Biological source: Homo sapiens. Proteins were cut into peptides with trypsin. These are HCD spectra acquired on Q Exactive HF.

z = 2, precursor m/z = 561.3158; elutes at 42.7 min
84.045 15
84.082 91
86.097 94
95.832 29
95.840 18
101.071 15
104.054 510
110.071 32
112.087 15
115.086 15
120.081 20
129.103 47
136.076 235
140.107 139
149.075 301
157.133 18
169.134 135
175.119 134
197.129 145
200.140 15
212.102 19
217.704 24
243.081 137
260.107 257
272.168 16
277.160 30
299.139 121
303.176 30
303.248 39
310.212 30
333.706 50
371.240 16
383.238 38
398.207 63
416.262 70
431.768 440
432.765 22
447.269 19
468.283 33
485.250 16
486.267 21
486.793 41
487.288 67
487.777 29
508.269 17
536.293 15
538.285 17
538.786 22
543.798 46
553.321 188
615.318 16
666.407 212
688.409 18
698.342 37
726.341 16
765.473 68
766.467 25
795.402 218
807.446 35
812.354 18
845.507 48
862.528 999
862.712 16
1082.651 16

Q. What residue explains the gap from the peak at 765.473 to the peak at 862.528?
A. Peak-to-peak difference 97.055; matches proline (P), residue mass 97.053.

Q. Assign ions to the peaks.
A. 84.045 [imm. Q-NH3], 86.097 [imm. L/I], 101.071 [imm. Q], 104.054 [imm. M], 110.071 [imm. H], 112.087 [imm. R-NH3], 169.134 [int PV-CO], 175.119 [y1], 197.129 [int PV], 243.081 [b2-NH3], 260.107 [b2], 303.176 [y2], 310.212 [int PVI], 333.706 [y5++], 383.238 [y6++], 416.262 [y3], 431.768 [y7++], 447.269 [int PVIH], 487.288 [y8-NH3++], 536.293 [y4-NH3], 553.321 [y4], 666.407 [y5], 765.473 [y6], 845.507 [y7-NH3], 862.528 [y7]

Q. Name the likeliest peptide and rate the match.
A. MQPVIHLQR
Reliability: near certain, 99%
Other possibilities: n/a

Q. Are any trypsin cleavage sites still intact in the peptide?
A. Missed cleavages: none.

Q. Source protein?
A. Kinetochore-associated protein NSL1 homolog (NSL1, Q96IY1), residues 207 to 215.